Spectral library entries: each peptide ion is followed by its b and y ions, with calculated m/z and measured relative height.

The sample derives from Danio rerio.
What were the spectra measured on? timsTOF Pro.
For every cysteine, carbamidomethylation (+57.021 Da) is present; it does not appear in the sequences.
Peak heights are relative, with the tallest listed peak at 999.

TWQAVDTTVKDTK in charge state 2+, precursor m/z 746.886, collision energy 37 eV
248.16; 66 [y2]
288.13; 463 [b2]
363.19; 287 [y3]
416.19; 235 [b3]
487.23; 999 [b4]
491.28; 573 [y4]
586.30; 345 [b5]
590.35; 73 [y5]
691.40; 88 [y6]
701.33; 382 [b6]
792.45; 610 [y7]
802.37; 66 [b7]
907.47; 242 [y8]
1006.54; 140 [y9]
1077.58; 176 [y10]
1205.64; 294 [y11]
1346.66; 184 [b12]

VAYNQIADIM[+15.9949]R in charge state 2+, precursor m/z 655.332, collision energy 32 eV
322.15; 221 [y2]
334.18; 209 [b3]
435.24; 164 [y3]
448.22; 168 [b4]
550.27; 549 [y4]
576.28; 209 [b5]
621.30; 999 [y5]
689.36; 172 [b6]
734.39; 360 [y6]
760.40; 41 [b7]
862.45; 373 [y7]
976.49; 160 [y8]
988.51; 57 [b9]
1135.55; 90 [b10]
1139.55; 98 [y9]

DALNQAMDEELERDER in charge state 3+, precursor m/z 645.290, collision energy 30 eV
288.15; 227 [y4^2]
300.16; 376 [b3]
304.16; 999 [y2]
409.21; 93 [y6^2]
414.20; 232 [b4]
419.19; 129 [y3]
473.73; 206 [y7^2]
538.25; 263 [y8^2]
542.26; 160 [b5]
575.29; 155 [y4]
595.77; 350 [y9^2]
613.29; 206 [b6]
661.29; 402 [y10^2]
696.81; 448 [y11^2]
760.84; 113 [y12^2]
817.42; 103 [y6]
817.86; 582 [y13^2]
859.36; 139 [b8]
874.40; 515 [y14^2]
880.38; 149 [b15^2]
946.46; 232 [y7]
1075.50; 221 [y8]
1117.45; 46 [b10]
1190.53; 46 [y9]

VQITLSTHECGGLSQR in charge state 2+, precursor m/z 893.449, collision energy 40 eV
228.13; 179 [b2]
303.18; 999 [y2]
341.22; 522 [b3]
390.21; 745 [y3]
442.27; 879 [b4]
503.29; 373 [y4]
555.35; 313 [b5]
560.32; 626 [y5]
617.34; 418 [y6]
642.38; 358 [b6]
743.43; 149 [b7]
777.37; 462 [y7]
880.49; 432 [b8]
906.41; 597 [y8]
1009.53; 164 [b9]
1043.47; 358 [y9]
1144.52; 268 [y10]
1169.56; 164 [b10]
1226.58; 149 [b11]
1231.55; 343 [y11]
1344.63; 567 [y12]
1445.68; 403 [y13]

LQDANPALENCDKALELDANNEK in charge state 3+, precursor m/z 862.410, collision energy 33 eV
242.15; 496 [b2]
357.18; 583 [b3]
390.20; 88 [y3]
428.21; 216 [b4]
504.24; 400 [y4]
523.26; 496 [y9^2]
542.26; 735 [b5]
575.28; 256 [y5]
622.83; 448 [y11^2]
639.31; 168 [b6]
690.31; 536 [y6]
710.35; 256 [b7]
760.36; 527 [y13^2]
770.86; 168 [b14^2]
803.39; 176 [y7]
817.38; 703 [y14^2]
823.43; 376 [b8]
827.40; 488 [b15^2]
881.90; 208 [y15^2]
891.92; 376 [b16^2]
932.43; 320 [y8]
938.44; 152 [y16^2]
948.46; 200 [b17^2]
973.96; 512 [y17^2]
1022.49; 839 [y18^2]
1079.51; 999 [y19^2]
1115.03; 248 [y20^2]
1172.54; 224 [y21^2]

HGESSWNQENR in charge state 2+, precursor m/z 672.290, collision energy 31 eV
195.09; 703 [b2]
289.16; 746 [y2]
324.13; 155 [b3]
411.16; 506 [b4]
418.20; 253 [y3]
498.19; 563 [b5]
546.26; 310 [y4]
660.31; 859 [y5]
684.27; 352 [b6]
798.32; 422 [b7]
846.39; 338 [y6]
926.38; 267 [b8]
933.42; 774 [y7]
1020.45; 999 [y8]
1055.42; 127 [b9]
1149.49; 718 [y9]
1206.51; 295 [y10]

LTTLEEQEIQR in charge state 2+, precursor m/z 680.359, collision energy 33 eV
303.18; 999 [y2]
316.19; 450 [b3]
416.26; 799 [y3]
429.27; 425 [b4]
545.30; 137 [y4]
558.31; 125 [b5]
673.36; 575 [y5]
687.36; 312 [b6]
802.41; 337 [y6]
931.45; 275 [y7]
1044.53; 549 [y8]
1145.58; 125 [y9]

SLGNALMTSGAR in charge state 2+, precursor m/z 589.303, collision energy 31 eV
201.12; 676 [b2]
258.14; 203 [b3]
303.18; 365 [y3]
372.19; 281 [b4]
390.21; 108 [y4]
443.22; 299 [b5]
491.26; 634 [y5]
622.30; 999 [y6]
735.38; 640 [y7]
806.42; 275 [y8]
920.46; 60 [y9]
932.45; 215 [b10]
977.48; 628 [y10]

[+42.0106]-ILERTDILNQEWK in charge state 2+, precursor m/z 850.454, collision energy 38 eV
333.19; 27 [y2]
590.29; 28 [y4]
655.38; 7 [b5]
704.34; 40 [y5]
770.40; 999 [b6]
817.42; 82 [y6]
883.49; 127 [b7]
930.50; 73 [y7]
1110.62; 449 [b9]
1367.72; 34 [b11]